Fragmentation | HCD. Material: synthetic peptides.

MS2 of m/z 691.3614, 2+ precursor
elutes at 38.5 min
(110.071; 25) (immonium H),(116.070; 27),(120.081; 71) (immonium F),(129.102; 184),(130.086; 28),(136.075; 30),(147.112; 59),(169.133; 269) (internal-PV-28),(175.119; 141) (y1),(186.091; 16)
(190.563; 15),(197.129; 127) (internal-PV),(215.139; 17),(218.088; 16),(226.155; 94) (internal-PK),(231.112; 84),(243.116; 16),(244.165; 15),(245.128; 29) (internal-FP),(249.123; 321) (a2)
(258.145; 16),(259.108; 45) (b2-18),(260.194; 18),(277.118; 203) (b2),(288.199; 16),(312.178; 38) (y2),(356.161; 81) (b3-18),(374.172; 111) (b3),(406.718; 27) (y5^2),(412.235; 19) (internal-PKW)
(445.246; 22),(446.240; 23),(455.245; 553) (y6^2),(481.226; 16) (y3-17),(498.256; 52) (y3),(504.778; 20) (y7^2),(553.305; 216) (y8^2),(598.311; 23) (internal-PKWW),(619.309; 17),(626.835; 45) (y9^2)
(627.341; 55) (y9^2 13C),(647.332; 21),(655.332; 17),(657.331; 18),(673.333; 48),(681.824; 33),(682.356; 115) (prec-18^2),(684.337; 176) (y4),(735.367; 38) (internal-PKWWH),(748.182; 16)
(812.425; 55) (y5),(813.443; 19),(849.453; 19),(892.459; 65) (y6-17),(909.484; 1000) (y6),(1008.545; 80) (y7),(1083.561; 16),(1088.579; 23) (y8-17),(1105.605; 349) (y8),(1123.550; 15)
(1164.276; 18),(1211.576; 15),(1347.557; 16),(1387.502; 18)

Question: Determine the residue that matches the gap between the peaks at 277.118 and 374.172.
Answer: Between the peaks lies a gap of 97.054, matching proline (P), for which the residue mass is 97.053.

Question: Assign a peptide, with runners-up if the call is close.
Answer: EFPVPKWWHR 0.99

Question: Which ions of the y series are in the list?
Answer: y1, y2, y3, y4, y5, y6, y7, y8 and y9.

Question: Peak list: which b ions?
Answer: b2 and b3.

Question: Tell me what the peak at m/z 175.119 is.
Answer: What appears at m/z 175.119 is y1, namely the last residue (R), charge 1+.